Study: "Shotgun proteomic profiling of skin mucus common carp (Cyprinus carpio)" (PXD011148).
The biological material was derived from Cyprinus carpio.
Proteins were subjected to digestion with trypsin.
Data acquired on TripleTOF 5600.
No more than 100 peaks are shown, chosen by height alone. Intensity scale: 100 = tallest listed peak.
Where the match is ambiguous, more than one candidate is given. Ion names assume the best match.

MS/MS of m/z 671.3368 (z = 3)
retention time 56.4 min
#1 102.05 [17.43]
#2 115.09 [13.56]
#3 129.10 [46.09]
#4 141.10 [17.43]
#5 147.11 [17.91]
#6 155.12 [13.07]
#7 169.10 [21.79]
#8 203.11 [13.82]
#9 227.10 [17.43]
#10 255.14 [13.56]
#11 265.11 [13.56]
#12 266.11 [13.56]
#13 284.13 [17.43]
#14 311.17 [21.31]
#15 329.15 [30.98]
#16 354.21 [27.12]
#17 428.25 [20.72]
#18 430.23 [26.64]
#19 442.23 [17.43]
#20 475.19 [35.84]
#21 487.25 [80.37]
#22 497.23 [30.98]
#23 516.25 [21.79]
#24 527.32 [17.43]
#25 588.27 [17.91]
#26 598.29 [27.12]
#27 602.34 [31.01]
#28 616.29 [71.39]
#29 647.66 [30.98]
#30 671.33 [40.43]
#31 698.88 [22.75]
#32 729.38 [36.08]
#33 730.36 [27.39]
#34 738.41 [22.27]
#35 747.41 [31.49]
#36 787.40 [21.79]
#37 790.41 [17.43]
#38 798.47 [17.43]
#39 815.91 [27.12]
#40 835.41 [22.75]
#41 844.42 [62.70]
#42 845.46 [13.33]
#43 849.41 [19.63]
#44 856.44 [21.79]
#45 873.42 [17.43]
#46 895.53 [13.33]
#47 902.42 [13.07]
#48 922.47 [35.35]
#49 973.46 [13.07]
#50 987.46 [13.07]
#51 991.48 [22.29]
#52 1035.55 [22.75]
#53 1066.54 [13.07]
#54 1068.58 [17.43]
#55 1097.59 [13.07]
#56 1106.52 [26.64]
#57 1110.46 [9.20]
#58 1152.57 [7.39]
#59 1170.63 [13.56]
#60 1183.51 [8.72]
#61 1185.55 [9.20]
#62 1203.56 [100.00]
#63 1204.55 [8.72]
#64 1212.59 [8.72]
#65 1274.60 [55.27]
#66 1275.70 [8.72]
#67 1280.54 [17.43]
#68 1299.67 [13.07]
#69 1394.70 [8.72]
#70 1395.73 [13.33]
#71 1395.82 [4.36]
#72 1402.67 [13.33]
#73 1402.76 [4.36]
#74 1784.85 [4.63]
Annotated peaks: 147.11: y1 | 430.23: y4 | 487.25: y5 | 616.29: y6 | 729.38: y7 | 844.42: y8 | 991.48: y9 | 1106.52: y10 | 1203.56: y11 | 1274.60: y12 | 1402.67: y13 | 815.91: y15²⁺ | 922.47: y17²⁺ | 647.66: y18³⁺ | 169.10: b2 | 497.23: b5 | 738.41: b7 | 598.29: y6-H2O | 973.46: y9-H2O | 1185.55: y11-H2O | 856.44: y16-H2O²⁺ | 266.11: b3-NH3 | 141.10: a2 | 255.14: a3 | 284.13: internal APD | 311.17: internal PNV | 329.15: internal NVD | 428.25: internal DIKA | 442.23: internal NVDI | 475.19: internal PDFD | 588.27: internal PDFDI | 102.05: immonium E
Call: APNVDIKAPDFDIEGPEGK
Match probability: 0.99
Mods: none
Molecular formula: C89H138N22O31
Theoretical neutral mass: 2010.9898 Da
Error: -0.6 ppm
Cleavages seen: 15 of 18
Measured neutral mass: 2010.989 Da